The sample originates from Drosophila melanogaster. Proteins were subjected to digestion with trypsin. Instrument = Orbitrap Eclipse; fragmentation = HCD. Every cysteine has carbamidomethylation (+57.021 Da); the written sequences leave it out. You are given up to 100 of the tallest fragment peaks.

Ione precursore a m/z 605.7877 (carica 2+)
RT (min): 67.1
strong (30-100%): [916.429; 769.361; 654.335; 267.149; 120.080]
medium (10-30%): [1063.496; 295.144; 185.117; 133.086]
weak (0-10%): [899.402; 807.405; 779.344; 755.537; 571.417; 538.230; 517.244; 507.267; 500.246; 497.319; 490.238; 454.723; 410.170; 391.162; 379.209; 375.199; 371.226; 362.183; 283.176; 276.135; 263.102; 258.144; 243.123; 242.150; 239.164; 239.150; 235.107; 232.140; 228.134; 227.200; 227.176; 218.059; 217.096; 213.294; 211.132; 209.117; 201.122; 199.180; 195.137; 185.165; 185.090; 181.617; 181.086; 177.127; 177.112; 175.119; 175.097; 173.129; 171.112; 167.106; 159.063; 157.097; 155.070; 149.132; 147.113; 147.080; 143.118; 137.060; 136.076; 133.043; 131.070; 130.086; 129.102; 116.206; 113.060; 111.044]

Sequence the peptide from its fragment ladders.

For the precursor at m/z 605.7877 in charge state 2+, the neutral mass is 1209.561 Da.

y ions in order from the C-terminus, measured from water plus a proton (19.018):
y1 175.119: +156.101 = R
y2 232.140: +57.021 = G
y3 379.209: +147.069 = F
y4 507.267: +128.058 = Q
y5 654.335: +147.068 = F
y6 769.361: +115.026 = D
y7 916.429: +147.068 = F
y8 1063.496: +147.067 = F
Last y ion to MH+: 147.07 = F

The spectrum matches FFFDFQFGR, whose calculated mass is 1209.561 Da.

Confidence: confident
Peak identities:
| m/z | ion |
|---|---|
| 120.080 | F immonium |
| 175.119 | y1 |
| 232.140 | y2 |
| 235.107 | FD-CO internal |
| 263.102 | FD internal |
| 267.149 | a2 |
| 276.135 | FQ internal |
| 295.144 | b2 |
| 362.183 | y3-NH3 |
| 379.209 | y3 |
| 391.162 | DFQ internal |
| 410.170 | FFD internal |
| 490.238 | y4-NH3 |
| 507.267 | y4 |
| 538.230 | FDFQ internal |
| 654.335 | y5 |
| 769.361 | y6 |
| 899.402 | y7-NH3 |
| 916.429 | y7 |
| 1063.496 | y8 |